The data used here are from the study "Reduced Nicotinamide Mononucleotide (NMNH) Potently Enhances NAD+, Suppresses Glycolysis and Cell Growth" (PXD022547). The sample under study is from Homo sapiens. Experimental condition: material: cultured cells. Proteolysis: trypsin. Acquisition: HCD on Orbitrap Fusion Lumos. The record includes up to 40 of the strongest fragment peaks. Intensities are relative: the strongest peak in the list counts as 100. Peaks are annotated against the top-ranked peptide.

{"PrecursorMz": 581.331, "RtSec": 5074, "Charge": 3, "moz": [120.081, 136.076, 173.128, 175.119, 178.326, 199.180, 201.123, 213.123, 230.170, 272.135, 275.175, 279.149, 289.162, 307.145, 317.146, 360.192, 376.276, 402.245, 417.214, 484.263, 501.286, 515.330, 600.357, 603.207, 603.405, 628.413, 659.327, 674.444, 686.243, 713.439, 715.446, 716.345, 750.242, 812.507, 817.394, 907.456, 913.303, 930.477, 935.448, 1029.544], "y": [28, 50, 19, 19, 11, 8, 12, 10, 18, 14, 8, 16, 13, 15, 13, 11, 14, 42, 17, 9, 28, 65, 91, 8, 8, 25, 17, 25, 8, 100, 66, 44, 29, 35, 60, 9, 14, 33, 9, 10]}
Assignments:
230.17: tag ion
317.15: y4
501.29: b3
600.36: b4
659.33: y6
713.44: b5
716.35: y7
812.51: b6
817.39: y8
930.48: y9
1029.54: y10
Putative IDs:
#1 [TMT6plex]-GDVVIVLTGWRPGSG: high
Modifications: a TMT 6/10/11-plex tag on the N-terminus | Molecular formula: C76[13C]4H129N20[15N]O22 | Calculated monoisotopic mass: 1740.9726 Da | Share of listed intensity explained: 44% | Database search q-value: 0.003 | Measured neutral mass: 1740.971 Da | Specificity: one end was not made by the enzyme | Order taken from the database: G1-V3, W10-R11, P12-G15